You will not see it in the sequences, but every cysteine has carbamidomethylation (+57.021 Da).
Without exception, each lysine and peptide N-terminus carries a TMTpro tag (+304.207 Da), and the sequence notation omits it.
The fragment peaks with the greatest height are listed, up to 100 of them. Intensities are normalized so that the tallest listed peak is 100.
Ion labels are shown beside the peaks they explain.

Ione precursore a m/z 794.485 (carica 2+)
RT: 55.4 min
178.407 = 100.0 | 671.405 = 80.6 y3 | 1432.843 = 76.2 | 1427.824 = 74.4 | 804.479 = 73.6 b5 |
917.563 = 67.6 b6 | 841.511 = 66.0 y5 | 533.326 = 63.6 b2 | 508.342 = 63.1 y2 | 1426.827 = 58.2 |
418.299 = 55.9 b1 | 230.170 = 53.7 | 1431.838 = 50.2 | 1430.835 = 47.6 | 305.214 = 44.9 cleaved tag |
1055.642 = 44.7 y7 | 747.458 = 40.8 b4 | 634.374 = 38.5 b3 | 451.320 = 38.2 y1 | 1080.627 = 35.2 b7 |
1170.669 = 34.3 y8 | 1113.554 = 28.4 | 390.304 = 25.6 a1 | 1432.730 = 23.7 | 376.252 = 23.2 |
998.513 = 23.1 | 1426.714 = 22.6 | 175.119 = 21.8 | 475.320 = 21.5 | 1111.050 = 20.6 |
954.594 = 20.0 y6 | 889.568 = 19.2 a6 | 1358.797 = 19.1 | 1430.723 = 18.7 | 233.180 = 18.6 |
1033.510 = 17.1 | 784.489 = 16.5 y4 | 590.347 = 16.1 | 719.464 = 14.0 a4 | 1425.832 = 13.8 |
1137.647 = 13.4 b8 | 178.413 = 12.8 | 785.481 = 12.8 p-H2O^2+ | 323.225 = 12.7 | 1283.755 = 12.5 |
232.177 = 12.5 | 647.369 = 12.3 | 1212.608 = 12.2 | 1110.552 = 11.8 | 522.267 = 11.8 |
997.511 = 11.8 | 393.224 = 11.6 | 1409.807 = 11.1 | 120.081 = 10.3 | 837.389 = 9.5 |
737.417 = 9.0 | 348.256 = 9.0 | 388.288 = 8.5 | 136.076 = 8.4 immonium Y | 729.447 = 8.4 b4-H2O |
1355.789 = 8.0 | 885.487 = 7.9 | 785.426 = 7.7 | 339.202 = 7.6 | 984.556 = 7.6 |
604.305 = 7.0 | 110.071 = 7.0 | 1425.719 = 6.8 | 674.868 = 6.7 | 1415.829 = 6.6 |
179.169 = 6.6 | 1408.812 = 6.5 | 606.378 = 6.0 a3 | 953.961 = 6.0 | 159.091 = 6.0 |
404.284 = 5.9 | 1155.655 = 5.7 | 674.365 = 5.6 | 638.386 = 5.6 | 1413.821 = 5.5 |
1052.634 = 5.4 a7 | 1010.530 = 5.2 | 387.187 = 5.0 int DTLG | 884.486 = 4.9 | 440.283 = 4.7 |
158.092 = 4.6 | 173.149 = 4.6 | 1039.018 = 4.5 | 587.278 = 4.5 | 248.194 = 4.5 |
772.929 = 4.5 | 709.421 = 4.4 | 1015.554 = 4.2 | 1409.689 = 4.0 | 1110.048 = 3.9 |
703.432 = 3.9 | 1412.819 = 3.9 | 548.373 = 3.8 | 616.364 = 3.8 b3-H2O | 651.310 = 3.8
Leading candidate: IDTLGIYGK (confidence 0.99)
Intensity explained: 45% | Taxon: Homo sapiens | Neutral mass: 1586.955 Da | Stretches of unproven order: none

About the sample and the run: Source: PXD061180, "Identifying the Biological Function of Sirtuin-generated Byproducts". Taxonomy: Homo sapiens. Conditions of this sample: strain: HCT116; material: cell lysate; extract: soluble fraction after 48-58 °C heat gradient; multiplexed treatments: water control, O-acetyl-ADP-ribose, ADP-ribose, nicotinamide, NAD, AMP (1 mM each). Digested with trypsin. Spectra from Orbitrap Fusion Lumos, fragmentation method HCD.